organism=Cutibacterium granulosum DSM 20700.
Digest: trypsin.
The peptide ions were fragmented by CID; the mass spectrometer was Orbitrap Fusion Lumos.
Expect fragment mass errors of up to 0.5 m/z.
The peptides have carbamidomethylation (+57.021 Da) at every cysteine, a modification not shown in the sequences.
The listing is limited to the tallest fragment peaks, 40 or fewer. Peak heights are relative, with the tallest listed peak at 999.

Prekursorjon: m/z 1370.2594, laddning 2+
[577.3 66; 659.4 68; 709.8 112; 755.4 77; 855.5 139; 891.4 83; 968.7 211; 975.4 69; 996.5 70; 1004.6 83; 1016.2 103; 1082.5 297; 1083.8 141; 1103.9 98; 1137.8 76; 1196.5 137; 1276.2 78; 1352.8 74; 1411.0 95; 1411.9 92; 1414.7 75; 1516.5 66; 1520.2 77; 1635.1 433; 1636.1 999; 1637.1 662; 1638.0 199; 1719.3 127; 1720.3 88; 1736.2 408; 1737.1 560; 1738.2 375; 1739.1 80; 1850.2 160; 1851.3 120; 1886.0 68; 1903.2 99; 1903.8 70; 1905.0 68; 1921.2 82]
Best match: MTTQDIEAITPQTLIN[+0.9840]IRPVTAAIK
Conf.: 85%
Other contenders: none in contention
Protein match: DNA-directed RNA polymerase subunit beta (rpoB, U1GE03) | Position in protein: 390-414 | Species: Cutibacterium granulosum | Measured neutral mass: 2738.504 Da
Interpreted peaks:
* 577.3 = b5
* 855.5 = y8
* 968.7 = y9
* 1082.5 = y20^2
* 1083.8 = y10
* 1411.0 = y13
* 1411.9 = y13 M+1
* 1636.1 = y15
* 1637.1 = y15 M+1
* 1737.1 = y16
* 1738.2 = y16 M+1
* 1850.2 = y17
* 1851.3 = y17 M+1
* 1903.2 = y18-18
* 1921.2 = y18